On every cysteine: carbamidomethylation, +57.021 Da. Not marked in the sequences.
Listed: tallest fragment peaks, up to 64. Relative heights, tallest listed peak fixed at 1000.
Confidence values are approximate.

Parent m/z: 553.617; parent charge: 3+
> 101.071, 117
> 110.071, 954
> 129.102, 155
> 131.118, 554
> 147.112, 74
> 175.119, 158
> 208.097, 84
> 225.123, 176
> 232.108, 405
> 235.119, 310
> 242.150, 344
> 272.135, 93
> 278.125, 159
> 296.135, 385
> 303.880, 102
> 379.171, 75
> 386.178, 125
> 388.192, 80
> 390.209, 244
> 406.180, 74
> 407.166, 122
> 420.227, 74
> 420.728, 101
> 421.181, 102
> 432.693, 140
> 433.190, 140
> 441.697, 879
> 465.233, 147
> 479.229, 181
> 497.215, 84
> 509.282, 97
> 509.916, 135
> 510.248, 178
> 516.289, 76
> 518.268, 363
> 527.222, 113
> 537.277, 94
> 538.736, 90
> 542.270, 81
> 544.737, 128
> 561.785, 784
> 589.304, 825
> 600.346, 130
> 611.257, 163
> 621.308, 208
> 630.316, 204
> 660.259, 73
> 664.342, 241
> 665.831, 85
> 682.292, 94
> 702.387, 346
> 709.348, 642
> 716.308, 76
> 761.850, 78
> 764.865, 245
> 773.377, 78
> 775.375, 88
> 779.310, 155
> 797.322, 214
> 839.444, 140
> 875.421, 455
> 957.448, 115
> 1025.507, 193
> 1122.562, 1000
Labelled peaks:
175.119 y1 +R
390.209 y4 +GAS
518.268 y5 +Q
589.304 y6 +A
702.387 y7 +L
839.444 y8 +H
420.227 y8^2
1025.507 y10 +GE
1122.562 y11 +P
561.785 y11^2
630.316 y12^2 +H
665.831 y13^2 +A
709.348 y14^2 +S
773.377 y15^2 +Q
242.150 b2 +LQ
537.277 b5 +SAH
957.448 b9
479.229 b9^2
621.308 y12-H2O^2
764.865 y15-NH3^2
225.123 b2-NH3
509.282 a5
235.119 internal-HP
278.125 internal-SAH-H2O
296.135 internal-SAH
421.181 internal-HPGE
101.071 immonium Q
110.071 immonium H
Peptide: LQSAHPGEHLAQGASR
P(correct): 0.99
Modified residues: none
Molecular formula: C69H111N25O23
Share of listed intensity explained: 59%
Bond coverage: 12 of 15
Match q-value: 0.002
Protein match: Macrophage receptor MARCO (MARCO, Q9UEW3)
Residues: 97-112
Neutral mass: 1657.829 Da
Specificity: one end was not made by the enzyme
Stretches of unproven order: G7-E8, G13-S15

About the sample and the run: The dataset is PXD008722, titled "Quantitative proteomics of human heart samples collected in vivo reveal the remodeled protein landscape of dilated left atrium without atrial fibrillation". The biological material was derived from Homo sapiens. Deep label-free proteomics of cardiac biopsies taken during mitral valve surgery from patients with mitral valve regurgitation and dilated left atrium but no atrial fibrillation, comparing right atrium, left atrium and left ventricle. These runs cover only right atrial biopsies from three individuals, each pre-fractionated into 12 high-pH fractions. Conditions of this sample: material: right atrium biopsy; clinical group: mitral valve regurgitation; fraction: 5. The proteins had been digested by trypsin. The spectra come from Q Exactive, and fragmentation was by HCD.